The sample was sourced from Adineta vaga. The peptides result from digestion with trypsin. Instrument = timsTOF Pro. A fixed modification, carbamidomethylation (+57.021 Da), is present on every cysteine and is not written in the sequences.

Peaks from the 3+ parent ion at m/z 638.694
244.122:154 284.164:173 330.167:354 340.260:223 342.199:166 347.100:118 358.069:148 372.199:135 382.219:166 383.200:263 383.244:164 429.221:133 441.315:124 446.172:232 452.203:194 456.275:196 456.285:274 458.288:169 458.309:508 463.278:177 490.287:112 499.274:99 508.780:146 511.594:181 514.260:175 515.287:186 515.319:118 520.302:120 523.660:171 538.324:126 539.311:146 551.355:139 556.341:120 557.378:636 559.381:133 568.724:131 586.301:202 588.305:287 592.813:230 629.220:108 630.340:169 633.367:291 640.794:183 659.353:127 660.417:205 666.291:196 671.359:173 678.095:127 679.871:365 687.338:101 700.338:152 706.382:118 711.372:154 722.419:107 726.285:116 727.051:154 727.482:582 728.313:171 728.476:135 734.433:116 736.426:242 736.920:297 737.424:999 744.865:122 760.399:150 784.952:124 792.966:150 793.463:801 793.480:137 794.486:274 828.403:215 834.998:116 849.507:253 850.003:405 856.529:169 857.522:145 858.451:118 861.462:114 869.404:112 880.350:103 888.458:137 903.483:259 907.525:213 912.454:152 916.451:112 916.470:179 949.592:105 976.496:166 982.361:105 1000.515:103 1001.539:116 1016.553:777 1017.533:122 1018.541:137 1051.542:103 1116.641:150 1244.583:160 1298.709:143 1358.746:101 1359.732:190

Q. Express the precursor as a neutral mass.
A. 1913.060 Da. Working: subtract the proton mass 1.00728 from the m/z, then multiply by 3.

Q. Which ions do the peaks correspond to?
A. {"458.309": "y4", "557.378": "y5", "727.482": "y7", "856.529": "y8", "1016.553": "y9", "508.780": "y9^2", "1358.746": "y12", "679.871": "y12^2", "736.426": "y13^2", "792.966": "y14^2", "849.507": "y15^2", "330.167": "b3", "556.341": "b5", "671.359": "b6", "538.324": "b5-H2O", "861.462": "b16-H2O^2", "340.260": "internal IIL", "347.100": "internal CEG", "446.172": "internal VCEG", "456.285": "internal LDKV", "850.003": "y15^2 isotope"}

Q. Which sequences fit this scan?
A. TDIILDKVCEGIVGLLR (prob. 99%)

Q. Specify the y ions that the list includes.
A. y4, y5, y7, y8, y9, y12, y13, y14 and y15.

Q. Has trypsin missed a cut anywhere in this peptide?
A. 1, C-terminal to K7.

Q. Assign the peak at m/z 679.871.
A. Ion y12^2 is the peak at m/z 679.871: the last 12 residues (DKVCEGIVGLLR), charge 2+.